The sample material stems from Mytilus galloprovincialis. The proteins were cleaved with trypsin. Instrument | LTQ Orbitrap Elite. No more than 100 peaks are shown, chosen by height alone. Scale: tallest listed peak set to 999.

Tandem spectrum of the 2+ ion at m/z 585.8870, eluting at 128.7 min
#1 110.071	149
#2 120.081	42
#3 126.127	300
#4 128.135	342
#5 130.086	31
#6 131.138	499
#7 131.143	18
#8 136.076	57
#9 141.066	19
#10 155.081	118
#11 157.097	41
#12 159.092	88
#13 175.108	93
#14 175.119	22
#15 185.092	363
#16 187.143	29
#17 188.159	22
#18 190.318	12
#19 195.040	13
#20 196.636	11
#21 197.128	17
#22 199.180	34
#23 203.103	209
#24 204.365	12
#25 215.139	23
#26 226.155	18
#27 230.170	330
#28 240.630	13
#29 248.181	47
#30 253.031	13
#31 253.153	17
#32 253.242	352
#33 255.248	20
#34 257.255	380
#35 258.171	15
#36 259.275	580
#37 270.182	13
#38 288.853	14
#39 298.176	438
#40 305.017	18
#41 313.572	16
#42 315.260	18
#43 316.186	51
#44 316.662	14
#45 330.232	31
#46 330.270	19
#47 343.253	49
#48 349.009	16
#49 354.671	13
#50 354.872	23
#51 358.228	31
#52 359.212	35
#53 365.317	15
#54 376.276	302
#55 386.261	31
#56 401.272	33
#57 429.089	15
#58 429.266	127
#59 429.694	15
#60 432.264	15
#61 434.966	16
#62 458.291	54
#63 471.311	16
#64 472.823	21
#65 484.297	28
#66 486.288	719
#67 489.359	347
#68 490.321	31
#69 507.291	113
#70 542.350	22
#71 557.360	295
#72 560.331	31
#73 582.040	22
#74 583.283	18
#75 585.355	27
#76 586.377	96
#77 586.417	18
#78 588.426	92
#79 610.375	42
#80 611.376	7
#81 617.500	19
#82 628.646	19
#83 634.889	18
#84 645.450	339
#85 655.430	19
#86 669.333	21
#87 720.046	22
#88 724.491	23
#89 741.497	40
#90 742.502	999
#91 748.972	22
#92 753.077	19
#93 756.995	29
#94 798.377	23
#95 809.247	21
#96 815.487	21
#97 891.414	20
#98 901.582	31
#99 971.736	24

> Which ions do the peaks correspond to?
376.276 [y1]; 489.359 [y2]; 588.426 [y3]; 645.450 [y4]; 742.502 [y5]; 203.103 [b2]; 316.186 [b3]; 429.266 [b4]; 185.092 [b2-H2O]; 298.176 [b3-H2O]; 175.108 [a2]; 155.081 [int(PG)]; 157.097 [int(GV)]; 187.143 [int(TL-CO)]; 197.128 [int(TL-H2O)]; 215.139 [int(TL)]; 270.182 [int(GVL)]; 230.170 [tag ion]; 126.127 [tag reporter]; 128.135 [tag reporter]; 131.138 [tag reporter]; 131.143 [tag reporter]

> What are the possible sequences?
TTLLPGVLK[+229.1629] (confidence 0.99)

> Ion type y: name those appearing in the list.
y1, y2, y3, y4 and y5.

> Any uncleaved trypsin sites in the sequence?
No, none.

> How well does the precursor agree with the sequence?
With a calculated m/z of 585.8866, the error comes to +0.7 ppm.